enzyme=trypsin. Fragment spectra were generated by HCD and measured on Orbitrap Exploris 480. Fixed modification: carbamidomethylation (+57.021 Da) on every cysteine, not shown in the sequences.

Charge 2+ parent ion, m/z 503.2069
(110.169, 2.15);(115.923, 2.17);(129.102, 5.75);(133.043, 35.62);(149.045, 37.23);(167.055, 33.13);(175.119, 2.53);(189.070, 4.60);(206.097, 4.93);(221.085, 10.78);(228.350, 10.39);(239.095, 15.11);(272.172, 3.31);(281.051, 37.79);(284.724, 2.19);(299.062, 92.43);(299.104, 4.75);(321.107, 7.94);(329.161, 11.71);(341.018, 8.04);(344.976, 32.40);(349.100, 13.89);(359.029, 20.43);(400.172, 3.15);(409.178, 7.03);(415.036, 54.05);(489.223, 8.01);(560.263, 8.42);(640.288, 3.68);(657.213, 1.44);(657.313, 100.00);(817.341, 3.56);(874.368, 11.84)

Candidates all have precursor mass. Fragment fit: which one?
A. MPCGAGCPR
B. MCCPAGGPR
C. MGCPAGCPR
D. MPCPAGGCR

C

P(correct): 0.99
Matched peaks: imm(C(cam)) (133.043), y1 (175.119), b2 (189.070), y2 (272.172), a3 (321.107), y6²⁺ (329.161), b3 (349.100), y7²⁺ (409.178), y4 (489.223), y5 (560.263), y6-NH3 (640.288), y6 (657.313), y7 (817.341), y8 (874.368)